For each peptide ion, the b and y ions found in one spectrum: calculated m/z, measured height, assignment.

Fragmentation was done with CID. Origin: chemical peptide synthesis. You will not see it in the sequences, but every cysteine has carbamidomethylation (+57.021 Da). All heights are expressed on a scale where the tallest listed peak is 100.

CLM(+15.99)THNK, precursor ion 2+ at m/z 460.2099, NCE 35
ion at 147.113, 14 [y1] / ion at 250.135, 2 [y4++] / ion at 261.156, 77 [y2]
ion at 274.122, 36 [b2] / ion at 323.652, 22 [y5++] / ion at 330.136, 8 [b5++]
ion at 380.195, 14 [y6++] / ion at 387.157, 14 [b6++] / ion at 398.215, 38 [y3]
ion at 421.157, 49 [b3] / ion at 499.262, 44 [y4] / ion at 522.205, 25 [b4]
ion at 646.298, 100 [y5] / ion at 659.264, 75 [b5] / ion at 759.382, 6 [y6]
ion at 773.307, 36 [b6]

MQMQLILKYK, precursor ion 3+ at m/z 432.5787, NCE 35
ion at 147.113, 5 [y1] / ion at 260.106, 29 [b2] / ion at 276.181, 5 [y4++]
ion at 310.176, 4 [y2] / ion at 332.723, 5 [y5++] / ion at 389.265, 8 [y6++]
ion at 391.147, 7 [b3] / ion at 438.271, 1 [y3] / ion at 453.295, 4 [y7++]
ion at 493.780, 1 [b8++] / ion at 518.815, 100 [y8++] / ion at 519.205, 100 [b4]
ion at 551.355, 20 [y4] / ion at 575.312, 20 [b9++] / ion at 582.844, 53 [y9++]
ion at 632.289, 10 [b5] / ion at 664.439, 5 [y5] / ion at 745.374, 1 [b6]
ion at 777.523, 3 [y6] / ion at 858.458, 1 [b7] / ion at 905.582, 1 [y7]
ion at 986.553, 1 [b8]

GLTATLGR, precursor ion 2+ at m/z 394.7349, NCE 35
ion at 171.113, 24 [b2] / ion at 175.119, 29 [y1] / ion at 232.140, 61 [y2]
ion at 259.158, 4 [y5++] / ion at 272.160, 21 [b3] / ion at 309.682, 32 [y6++]
ion at 343.198, 34 [b4] / ion at 345.224, 100 [y3] / ion at 444.245, 64 [b5]
ion at 446.272, 84 [y4] / ion at 517.309, 43 [y5] / ion at 557.329, 47 [b6]
ion at 614.351, 7 [b7] / ion at 618.357, 77 [y6]

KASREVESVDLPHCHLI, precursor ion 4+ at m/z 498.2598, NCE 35
ion at 144.089, 1 [b3++] / ion at 148.429, 1 [b4+++] / ion at 200.139, 1 [b2]
ion at 222.140, 1 [b4++] / ion at 224.466, 1 [b6+++] / ion at 227.116, 2 [y5+++]
ion at 245.186, 9 [y2] / ion at 267.480, 1 [b7+++] / ion at 287.171, 1 [b3]
ion at 296.491, 1 [b8+++] / ion at 297.162, 1 [y7+++] / ion at 329.514, 2 [b9+++]
ion at 335.504, 1 [y8+++] / ion at 336.195, 2 [b6++] / ion at 340.171, 26 [y5++]
ion at 368.527, 2 [y9+++] / ion at 382.245, 4 [y3] / ion at 388.697, 21 [y6++]
ion at 397.538, 4 [y10+++] / ion at 400.717, 4 [b7++] / ion at 405.551, 2 [b11+++]
ion at 440.552, 3 [y11+++] / ion at 443.272, 4 [b4] / ion at 444.233, 6 [b8++]
ion at 445.239, 100 [y7++] / ion at 473.575, 4 [y12+++] / ion at 493.767, 1 [b9++]
ion at 502.753, 1 [y8++] / ion at 536.931, 5 [b14+++] / ion at 551.280, 90 [b10++]
ion at 552.287, 15 [y9++] / ion at 568.623, 12 [y14+++] / ion at 582.618, 94 [b15+++]
ion at 595.803, 7 [y10++] / ion at 597.633, 18 [y15+++] / ion at 607.822, 9 [b11++]
ion at 620.312, 30 [b16+++] / ion at 621.312, 86 [y16+++] / ion at 656.349, 2 [b12++]
ion at 660.324, 5 [y11++] / ion at 671.383, 3 [b6] / ion at 679.334, 12 [y5]
ion at 724.878, 2 [b13++] / ion at 776.387, 9 [y6] / ion at 800.426, 3 [b7]
ion at 804.894, 4 [b14++] / ion at 852.430, 1 [y14++] / ion at 873.423, 9 [b15++]
ion at 887.458, 1 [b8] / ion at 889.471, 1 [y7] / ion at 929.965, 1 [b16++]
ion at 931.465, 1 [y16++] / ion at 986.527, 1 [b9] / ion at 1004.498, 1 [y8]
ion at 1101.553, 1 [b10] / ion at 1103.567, 1 [y9] / ion at 1214.638, 1 [b11]

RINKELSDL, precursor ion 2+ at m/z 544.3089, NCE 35
ion at 247.129, 6 [y2] / ion at 270.192, 5 [b2] / ion at 321.190, 2 [b5++]
ion at 334.161, 7 [y3] / ion at 377.732, 12 [b6++] / ion at 384.235, 11 [b3]
ion at 421.248, 14 [b7++] / ion at 447.245, 11 [y4] / ion at 478.762, 100 [b8++]
ion at 512.330, 30 [b4] / ion at 576.288, 2 [y5] / ion at 641.373, 21 [b5]
ion at 704.383, 2 [y6] / ion at 754.457, 32 [b6] / ion at 818.425, 1 [y7]
ion at 841.489, 5 [b7] / ion at 931.509, 2 [y8] / ion at 956.516, 2 [b8]

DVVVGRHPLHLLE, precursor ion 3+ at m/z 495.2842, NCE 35
ion at 148.060, 7 [y1] / ion at 215.103, 10 [b2] / ion at 256.147, 1 [y4++]
ion at 261.145, 9 [y2] / ion at 314.171, 6 [b3] / ion at 361.216, 7 [y6++]
ion at 374.229, 2 [y3] / ion at 382.214, 4 [b7++] / ion at 413.239, 2 [b4]
ion at 429.745, 1 [y7++] / ion at 430.741, 1 [b8++] / ion at 470.261, 1 [b5]
ion at 511.287, 1 [y4] / ion at 536.307, 7 [y9++] / ion at 555.812, 37 [b10++]
ion at 585.841, 22 [y10++] / ion at 612.354, 68 [b11++] / ion at 624.372, 1 [y5]
ion at 626.362, 11 [b6] / ion at 635.375, 55 [y11++] / ion at 668.896, 100 [b12++]
ion at 684.909, 1 [y12++] / ion at 721.424, 3 [y6] / ion at 763.421, 5 [b7]
ion at 858.483, 1 [y7] / ion at 860.474, 1 [b8] / ion at 973.558, 1 [b9]
ion at 1014.584, 1 [y8] / ion at 1071.606, 1 [y9]